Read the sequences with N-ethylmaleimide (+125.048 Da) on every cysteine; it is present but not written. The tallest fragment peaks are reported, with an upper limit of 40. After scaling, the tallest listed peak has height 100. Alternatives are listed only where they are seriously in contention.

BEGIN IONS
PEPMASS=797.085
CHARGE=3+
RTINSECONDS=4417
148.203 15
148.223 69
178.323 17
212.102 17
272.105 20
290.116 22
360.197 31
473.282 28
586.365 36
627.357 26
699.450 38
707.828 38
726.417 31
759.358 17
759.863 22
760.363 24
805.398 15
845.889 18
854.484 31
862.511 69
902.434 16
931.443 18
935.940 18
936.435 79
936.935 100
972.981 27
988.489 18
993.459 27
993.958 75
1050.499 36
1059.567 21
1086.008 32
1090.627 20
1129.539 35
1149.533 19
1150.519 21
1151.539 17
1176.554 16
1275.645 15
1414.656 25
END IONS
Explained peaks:
| m/z | ion |
|---|---|
| 360.197 | y3 |
| 473.282 | y4 |
| 586.365 | y5 |
| 699.450 | y6 |
| 862.511 | y7 |
| 1090.627 | y9 |
| 627.357 | b6 |
| 726.417 | b7 |
| 854.484 | b8 |
| 1414.656 | b13 |
| 707.828 | b13^2 |
| 845.889 | b15^2 |
| 902.434 | b16^2 |
| 759.863 | y13-17^2 |
| 760.363 | y13-17^2 isotope |
ID: RLAGTQVQSNEDDIYLLLANR (99%)
Modifications: none
Molecular formula: C102H169N31O35
Calculated mass: 2388.2397 Da
Explained intensity: 37%
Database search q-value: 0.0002
Observed mass: 2388.233 Da

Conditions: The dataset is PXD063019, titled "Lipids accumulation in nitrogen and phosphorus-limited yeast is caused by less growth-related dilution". The study covers Yarrowia lipolytica and Rhodotorula toruloides. Experimental condition: strain: IFO0880; material: cells; method: label-free data-dependent acquisition, Orbitrap Fusion Lumos. Peptides were generated by digestion with trypsin. Tandem mass spectra were obtained by HCD.